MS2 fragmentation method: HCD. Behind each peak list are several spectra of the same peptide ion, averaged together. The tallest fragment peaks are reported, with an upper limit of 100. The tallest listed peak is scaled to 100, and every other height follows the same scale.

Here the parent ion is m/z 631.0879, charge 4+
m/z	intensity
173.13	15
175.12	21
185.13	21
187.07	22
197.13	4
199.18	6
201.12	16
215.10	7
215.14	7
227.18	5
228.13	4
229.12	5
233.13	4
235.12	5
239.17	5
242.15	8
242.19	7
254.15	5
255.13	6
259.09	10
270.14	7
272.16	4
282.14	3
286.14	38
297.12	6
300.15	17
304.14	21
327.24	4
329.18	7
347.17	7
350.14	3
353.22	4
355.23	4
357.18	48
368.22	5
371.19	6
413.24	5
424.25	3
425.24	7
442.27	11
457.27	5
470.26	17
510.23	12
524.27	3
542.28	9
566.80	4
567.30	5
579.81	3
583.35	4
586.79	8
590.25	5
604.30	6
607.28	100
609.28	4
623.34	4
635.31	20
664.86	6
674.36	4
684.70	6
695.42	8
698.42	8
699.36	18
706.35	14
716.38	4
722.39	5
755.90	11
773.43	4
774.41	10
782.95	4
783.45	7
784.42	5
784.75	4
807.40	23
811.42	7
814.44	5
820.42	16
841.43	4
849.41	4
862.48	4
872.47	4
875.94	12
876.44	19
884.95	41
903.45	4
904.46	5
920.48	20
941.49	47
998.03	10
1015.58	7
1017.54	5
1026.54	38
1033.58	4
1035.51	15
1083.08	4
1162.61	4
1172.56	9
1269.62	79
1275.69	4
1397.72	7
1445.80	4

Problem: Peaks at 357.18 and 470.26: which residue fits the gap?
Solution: A gap of 113.08 fits leucine or isoleucine (L/I), residue mass 113.08.

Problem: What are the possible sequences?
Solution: {"AVDALGLLEEIKPHDLTVPYGDR": "99%"}

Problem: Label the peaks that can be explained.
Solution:
173.13	int TV-CO
175.12	y1
185.13	int AL
187.07	int DA
197.13	int VP
199.18	int LL-CO
201.12	int TV
215.10	int VD
215.14	int LT
227.18	int LL
229.12	int DL
235.12	int PH
242.15	int ALG
242.19	int IK
259.09	int EE
286.14	b3
300.15	int DAL
304.14	y5^2
329.18	a4
347.17	y3
350.14	int PHD
355.23	int ALGL
357.18	b4
413.24	int GLLE
442.27	a5
470.26	b5
510.23	y4
586.79	y10^2
590.25	y5-NH3
607.28	y5
635.31	y11^2
684.70	y18^3
699.36	y12^2
706.35	y6
722.39	y19^3
755.90	y13^2
807.40	y7
811.42	y14-H2O^2
820.42	y14^2
875.94	y15-H2O^2
876.44	y15-NH3^2
884.95	y15^2
903.45	y8-NH3
920.48	y8
941.49	y16^2
998.03	y17^2
1026.54	y18^2
1035.51	y9
1083.08	y19^2
1172.56	y10
1269.62	y11
1397.72	y12

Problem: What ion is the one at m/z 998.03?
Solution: m/z 998.03 is assigned as y17^2, that is, the last 17 residues (LLEEIKPHDLTVPYGDR), charge 2+.

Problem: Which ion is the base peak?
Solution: The peak at m/z 607.28 is y5: the last 5 residues (PYGDR), charge 1+.

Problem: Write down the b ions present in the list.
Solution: b3, b4 and b5.

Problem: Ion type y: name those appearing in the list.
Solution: y1, y3, y4, y5, y6, y7, y8, y9, y10, y11, y12, y13, y14, y15, y16, y17, y18 and y19.